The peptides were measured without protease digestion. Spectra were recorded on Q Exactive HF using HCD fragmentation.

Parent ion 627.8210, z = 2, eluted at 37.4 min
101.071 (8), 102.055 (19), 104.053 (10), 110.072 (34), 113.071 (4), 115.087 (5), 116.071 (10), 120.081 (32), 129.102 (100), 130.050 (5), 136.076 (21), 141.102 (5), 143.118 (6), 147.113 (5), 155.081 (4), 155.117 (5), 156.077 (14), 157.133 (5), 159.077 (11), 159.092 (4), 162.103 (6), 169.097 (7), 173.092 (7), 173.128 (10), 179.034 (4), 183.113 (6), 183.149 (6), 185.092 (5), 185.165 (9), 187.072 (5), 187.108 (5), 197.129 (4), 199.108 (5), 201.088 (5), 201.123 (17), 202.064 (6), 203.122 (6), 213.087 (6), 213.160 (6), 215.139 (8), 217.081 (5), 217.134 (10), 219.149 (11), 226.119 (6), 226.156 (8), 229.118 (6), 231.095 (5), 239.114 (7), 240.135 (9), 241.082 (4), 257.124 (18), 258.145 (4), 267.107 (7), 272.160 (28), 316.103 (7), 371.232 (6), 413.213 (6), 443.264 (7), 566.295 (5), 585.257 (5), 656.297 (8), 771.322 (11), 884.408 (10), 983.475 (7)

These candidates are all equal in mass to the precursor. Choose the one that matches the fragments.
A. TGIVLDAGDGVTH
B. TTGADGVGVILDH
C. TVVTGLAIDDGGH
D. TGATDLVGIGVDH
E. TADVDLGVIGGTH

A.

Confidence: almost certain
Fragment matches:
| m/z | ion |
|---|---|
| 110.072 | immonium H |
| 272.160 | b3 |
| 257.124 | y2 |
| 156.077 | y1 |
| 159.077 | b2 |
| 771.322 | y8 |
| 884.408 | y9 |
| 240.135 | GVT-H2O internal |
| 656.297 | y7 |
| 239.114 | y2-H2O |
| 983.475 | y10 |
| 371.232 | b4 |
| 413.213 | y4 |
| 585.257 | y6 |
| 258.145 | GVT internal |